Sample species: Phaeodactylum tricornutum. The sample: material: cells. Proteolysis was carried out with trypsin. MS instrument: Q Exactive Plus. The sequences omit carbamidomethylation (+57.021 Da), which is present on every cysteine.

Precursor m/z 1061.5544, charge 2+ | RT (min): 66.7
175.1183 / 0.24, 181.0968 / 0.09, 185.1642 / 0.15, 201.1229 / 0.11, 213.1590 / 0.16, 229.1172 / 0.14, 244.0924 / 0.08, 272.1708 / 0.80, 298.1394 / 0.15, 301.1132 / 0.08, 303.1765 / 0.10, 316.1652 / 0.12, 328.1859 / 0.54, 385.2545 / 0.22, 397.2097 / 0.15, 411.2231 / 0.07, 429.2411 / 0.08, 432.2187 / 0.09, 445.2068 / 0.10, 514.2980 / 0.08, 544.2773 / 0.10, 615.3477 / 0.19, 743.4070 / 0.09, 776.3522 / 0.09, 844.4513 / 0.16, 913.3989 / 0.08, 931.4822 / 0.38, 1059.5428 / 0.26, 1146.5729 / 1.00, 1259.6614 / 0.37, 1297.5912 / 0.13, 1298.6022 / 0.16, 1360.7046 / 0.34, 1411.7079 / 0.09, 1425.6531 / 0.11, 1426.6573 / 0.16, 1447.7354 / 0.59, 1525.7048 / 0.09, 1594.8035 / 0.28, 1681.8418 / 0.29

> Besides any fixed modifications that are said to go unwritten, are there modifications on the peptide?
No modifications to list.

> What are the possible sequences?
VLDLSFSTLSQSTQTEIPR (secure, 99%)

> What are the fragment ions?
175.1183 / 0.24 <y(1)>, 181.0968 / 0.09 <unknown>, 185.1642 / 0.15 <a(2)>, 201.1229 / 0.11 <LS internal>, 213.1590 / 0.16 <b(2)>, 229.1172 / 0.14 <LD internal>, 244.0924 / 0.08 <unknown>, 272.1708 / 0.80 <y(2)>, 298.1394 / 0.15 <unknown>, 301.1132 / 0.08 <unknown>, 303.1765 / 0.10 <unknown>, 316.1652 / 0.12 <unknown>, 328.1859 / 0.54 <b(3)>, 385.2545 / 0.22 <y(3)>, 397.2097 / 0.15 <unknown>, 411.2231 / 0.07 <unknown>, 429.2411 / 0.08 <unknown>, 432.2187 / 0.09 <unknown>, 445.2068 / 0.10 <QSTQ internal>, 514.2980 / 0.08 <y(4)>, 544.2773 / 0.10 <unknown>, 615.3477 / 0.19 <y(5)>, 743.4070 / 0.09 <y(6)>, 776.3522 / 0.09 <unknown>, 844.4513 / 0.16 <y(7)>, 913.3989 / 0.08 <unknown>, 931.4822 / 0.38 <y(8)>, 1059.5428 / 0.26 <y(9)>, 1146.5729 / 1.00 <y(10)>, 1259.6614 / 0.37 <y(11)>, 1297.5912 / 0.13 <unknown>, 1298.6022 / 0.16 <unknown>, 1360.7046 / 0.34 <y(12)>, 1411.7079 / 0.09 <unknown>, 1425.6531 / 0.11 <unknown>, 1426.6573 / 0.16 <unknown>, 1447.7354 / 0.59 <y(13)>, 1525.7048 / 0.09 <unknown>, 1594.8035 / 0.28 <y(14)>, 1681.8418 / 0.29 <y(15)>

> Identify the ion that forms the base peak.
m/z 1146.5729 = y(10); the last 10 residues (SQSTQTEIPR), charge 1+.